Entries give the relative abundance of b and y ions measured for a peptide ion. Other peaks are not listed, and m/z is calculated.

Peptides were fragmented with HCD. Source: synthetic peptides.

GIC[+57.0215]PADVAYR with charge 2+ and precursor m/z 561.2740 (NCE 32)
171.113 210 b2
175.119 160 y1
331.143 260 b3
338.182 60 y2
396.206 170 y7++
409.219 150 y3
476.221 150 y8++
508.288 270 y4
623.315 170 y5
694.352 200 y6
791.405 999 y7
951.435 100 y8

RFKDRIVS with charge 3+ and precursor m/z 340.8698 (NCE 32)
106.050 270 y1
205.118 20 y2
274.153 40 b4++
304.177 190 b2
352.204 999 b5++
408.746 160 b6++
432.272 40 b3
458.280 20 b7++
474.303 50 y4
547.299 140 b4
589.330 140 y5
703.400 10 b5

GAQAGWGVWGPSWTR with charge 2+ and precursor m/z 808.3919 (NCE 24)
129.066 60 b2
175.119 50 y1
257.124 370 b3
276.167 110 y2
328.162 170 b4
385.183 170 b5
462.246 50 y3
549.278 10 y4
571.262 270 b6
616.304 50 y10++
628.284 100 b7
644.815 20 y11++
646.331 290 y5
680.333 40 y12++
703.352 769 y6
727.352 260 b8
744.363 100 y13++
889.432 999 y7
913.432 180 b9
970.453 80 b10
988.500 190 y8
1045.521 919 y9
1231.601 280 y10
1288.622 460 y11
1340.617 20 b13
1359.659 240 y12
1441.665 10 b14

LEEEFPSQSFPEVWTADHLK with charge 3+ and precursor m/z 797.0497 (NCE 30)
147.113 40 y1
243.134 519 b2
260.197 40 y2
372.177 210 b3
397.256 180 y3
435.727 30 y7++
485.261 10 y8++
501.219 170 b4
512.283 90 y4
583.320 110 y5
598.309 220 y10++
648.288 120 b5
671.843 50 y11++
684.367 290 y6
745.340 10 b6
779.388 40 y13++
822.904 30 y14++
870.447 440 y7
871.431 509 y15++
944.965 190 y16++
960.431 10 b8
969.515 180 y8
1047.463 40 b9
1074.008 10 y18++
1098.558 90 y9
1194.531 20 b10
1195.611 999 y10
1342.679 110 y11
1429.711 120 y12

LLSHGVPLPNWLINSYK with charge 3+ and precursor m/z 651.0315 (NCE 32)
147.113 100 y1
199.108 20 y3++
227.175 60 b2
304.182 20 b6++
310.176 100 y2
352.708 200 b7++
397.208 160 y3
409.250 20 b8++
451.266 60 b4
457.777 40 b9++
462.253 10 y7++
511.251 410 y4
567.801 400 y9++
607.356 999 b6
607.838 50 b11++
624.335 789 y5
704.409 140 b7
737.419 549 y6
817.493 899 b8
862.960 40 y15++
923.499 450 y7
1028.589 270 b10
1037.542 250 y8
1134.594 290 y9
1327.752 10 b12

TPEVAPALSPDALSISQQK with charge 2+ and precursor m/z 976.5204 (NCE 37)
147.113 60 y1
199.108 549 b2
275.171 90 y2
328.150 999 b3
403.230 50 y3
427.219 450 b4
490.262 410 y4
498.256 190 b5
595.309 20 b6
603.346 120 y5
666.346 130 b7
690.378 320 y6
779.430 20 b8
803.462 120 y7
874.499 190 y8
989.526 30 y9
1086.579 370 y10
1173.611 200 y11
1286.695 80 y12
1357.732 40 y13
1454.785 320 y14
1525.822 60 y15